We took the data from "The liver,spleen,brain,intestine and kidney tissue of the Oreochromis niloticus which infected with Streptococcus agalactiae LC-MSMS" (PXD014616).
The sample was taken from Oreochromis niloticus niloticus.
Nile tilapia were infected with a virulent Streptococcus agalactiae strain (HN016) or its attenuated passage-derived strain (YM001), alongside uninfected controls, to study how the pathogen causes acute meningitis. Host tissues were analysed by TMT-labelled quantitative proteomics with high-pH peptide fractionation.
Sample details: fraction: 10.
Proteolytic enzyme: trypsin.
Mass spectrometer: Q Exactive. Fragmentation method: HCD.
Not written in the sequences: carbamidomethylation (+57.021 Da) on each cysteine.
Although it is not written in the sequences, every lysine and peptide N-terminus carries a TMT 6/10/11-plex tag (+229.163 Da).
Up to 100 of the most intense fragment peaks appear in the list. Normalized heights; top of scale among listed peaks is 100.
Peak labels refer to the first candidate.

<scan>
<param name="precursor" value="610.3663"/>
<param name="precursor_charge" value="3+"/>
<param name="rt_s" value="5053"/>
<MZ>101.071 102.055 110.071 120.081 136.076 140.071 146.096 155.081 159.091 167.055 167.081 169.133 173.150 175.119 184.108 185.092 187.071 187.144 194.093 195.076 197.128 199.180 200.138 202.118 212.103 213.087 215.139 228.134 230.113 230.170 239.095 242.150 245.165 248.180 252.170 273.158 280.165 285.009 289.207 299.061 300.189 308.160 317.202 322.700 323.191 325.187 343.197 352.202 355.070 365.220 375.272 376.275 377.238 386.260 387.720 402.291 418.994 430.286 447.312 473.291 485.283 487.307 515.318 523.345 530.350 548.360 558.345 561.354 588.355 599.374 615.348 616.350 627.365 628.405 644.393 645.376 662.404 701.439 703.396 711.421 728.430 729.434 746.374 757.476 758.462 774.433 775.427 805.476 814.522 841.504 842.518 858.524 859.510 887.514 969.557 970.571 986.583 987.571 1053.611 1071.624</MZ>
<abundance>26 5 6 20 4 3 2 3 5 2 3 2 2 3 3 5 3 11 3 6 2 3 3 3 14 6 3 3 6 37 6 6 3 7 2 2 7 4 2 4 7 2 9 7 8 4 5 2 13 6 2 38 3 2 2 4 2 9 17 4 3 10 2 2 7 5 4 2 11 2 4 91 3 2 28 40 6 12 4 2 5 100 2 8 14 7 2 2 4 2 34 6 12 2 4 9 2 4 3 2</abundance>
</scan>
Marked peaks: 101.07 immonium Q | 102.06 immonium E | 187.07 GE internal | 187.14 TL-CO internal | 197.13 TL-H2O internal | 202.12 QT-CO internal | 212.10 QT-H2O internal | 215.14 TL internal | 230.11 QT internal | 230.17 intact tag | 242.15 IQ internal | 289.21 a1 | 317.20 b1 | 323.19 y4++ | 325.19 IQT-H2O internal | 343.20 IQT internal | 376.28 y1 | 402.29 a2 | 430.29 b2 | 447.31 y2 | 485.28 y7-H2O++ | 487.31 b3 | 530.35 y3-H2O | 548.36 y3 | 588.36 a4 | 616.35 b4 | 627.37 y4-H2O | 645.38 y4 | 701.44 a5 | 711.42 b5-H2O | 729.43 b5 | 758.46 y5 | 814.52 a6 | 841.50 y6-H2O | 842.52 b6 | 859.51 y6 | 969.56 y7-H2O | 970.57 b7 | 987.57 y7 | 1053.61 b8-H2O | 1071.62 b8
Putative IDs: {"SIGELIQTLN[Ammonia-loss]TAK": "75%", "none of these": "25%"}
Neutral mass: 1828.077 Da